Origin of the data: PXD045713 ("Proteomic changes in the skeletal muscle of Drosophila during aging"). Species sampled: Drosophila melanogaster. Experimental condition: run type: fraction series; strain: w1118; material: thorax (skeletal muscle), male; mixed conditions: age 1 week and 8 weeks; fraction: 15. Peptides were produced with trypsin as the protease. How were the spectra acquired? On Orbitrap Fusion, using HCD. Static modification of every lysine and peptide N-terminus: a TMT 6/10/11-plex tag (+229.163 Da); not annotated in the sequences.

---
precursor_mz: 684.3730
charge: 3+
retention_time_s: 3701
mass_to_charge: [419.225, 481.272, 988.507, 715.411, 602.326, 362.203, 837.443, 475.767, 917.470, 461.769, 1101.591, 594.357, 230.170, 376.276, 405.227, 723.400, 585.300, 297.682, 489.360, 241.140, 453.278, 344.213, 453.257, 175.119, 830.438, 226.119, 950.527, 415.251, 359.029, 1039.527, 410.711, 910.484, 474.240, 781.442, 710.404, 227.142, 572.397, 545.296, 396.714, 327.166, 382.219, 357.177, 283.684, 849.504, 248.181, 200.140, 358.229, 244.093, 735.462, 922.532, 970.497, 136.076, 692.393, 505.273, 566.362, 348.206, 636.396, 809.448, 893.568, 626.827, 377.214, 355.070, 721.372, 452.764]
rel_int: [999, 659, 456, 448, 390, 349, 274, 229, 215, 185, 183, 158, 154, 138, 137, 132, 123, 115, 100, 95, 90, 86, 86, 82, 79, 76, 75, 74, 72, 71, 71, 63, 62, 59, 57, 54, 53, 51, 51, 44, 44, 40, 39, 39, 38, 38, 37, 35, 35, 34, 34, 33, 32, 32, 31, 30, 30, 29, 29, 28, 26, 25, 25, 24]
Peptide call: NHIENIIASDIPQTTR
Certainty: 99%
PTMs: only the fixed ones | Formula: C85[13C]4H148N25[15N]O29 | Precursor mass error: -1.9 ppm | Bond coverage: 14 of 15 | Stretches of unproven order: none
Peak labels: y(1) 175.119 | internal PQ 226.119 | intact tag 230.170 | b(2)++ 241.140 | internal EN 244.093 | b(3)++ 297.682 | internal PQT 327.166 | b(1) 344.213 | internal IEN 357.177 | b(4)++ 362.203 | y(3) 377.214 | b(5)-NH3++ 410.711 | b(5)++ 419.225 | a(2) 453.278 | b(6)++ 475.767 | b(2) 481.272 | y(4) 505.273 | a(3) 566.362 | y(5)-NH3 585.300 | b(3) 594.357 | y(5) 602.326 | y(6) 715.411 | b(4) 723.400 | a(5) 809.448 | y(7) 830.438 | b(5) 837.443 | y(8) 917.470 | a(6) 922.532 | b(6) 950.527 | y(9)-H2O 970.497 | y(9) 988.507 | y(10) 1101.591